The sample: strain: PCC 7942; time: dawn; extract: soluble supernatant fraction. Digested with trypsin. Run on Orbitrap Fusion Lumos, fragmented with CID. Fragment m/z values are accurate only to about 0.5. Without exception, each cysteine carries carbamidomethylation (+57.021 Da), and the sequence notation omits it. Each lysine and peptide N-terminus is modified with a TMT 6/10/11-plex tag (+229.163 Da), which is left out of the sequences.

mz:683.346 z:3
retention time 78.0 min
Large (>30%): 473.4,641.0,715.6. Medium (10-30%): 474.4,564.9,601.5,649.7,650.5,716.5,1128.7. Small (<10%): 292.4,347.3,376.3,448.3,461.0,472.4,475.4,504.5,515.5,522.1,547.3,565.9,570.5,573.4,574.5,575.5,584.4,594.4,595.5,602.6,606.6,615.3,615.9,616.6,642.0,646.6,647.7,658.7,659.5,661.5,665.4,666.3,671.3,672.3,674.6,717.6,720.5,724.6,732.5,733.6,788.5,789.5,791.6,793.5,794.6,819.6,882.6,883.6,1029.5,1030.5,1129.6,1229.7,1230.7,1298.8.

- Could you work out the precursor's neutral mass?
  A neutral mass of 2047.016 Da follows from (m/z − 1.00728) × 3.

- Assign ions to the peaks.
  376.3 (y1) | 473.4 (y2) | 601.5 (y3) | 732.5 (y4) | 819.6 (y5) | 882.6 (b6) | 1029.5 (b7) | 1128.7 (b8) | 564.9 (b8++) | 1229.7 (b9) | 615.3 (b9++) | 724.6 (b11++) | 788.5 (b12++) | 649.7 (b10-H2O++) | 715.6 (b11-H2O++) | 474.4 (y2 13C) | 602.6 (y3 13C) | 733.6 (y4 13C) | 883.6 (b6 13C) | 1030.5 (b7 13C) | 1129.6 (b8 13C) | 1230.7 (b9 13C)

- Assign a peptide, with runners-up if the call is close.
  1) M[+15.9949]GFDDAFVTSMQPK 99%

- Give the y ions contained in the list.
  y1, y2, y3, y4 and y5.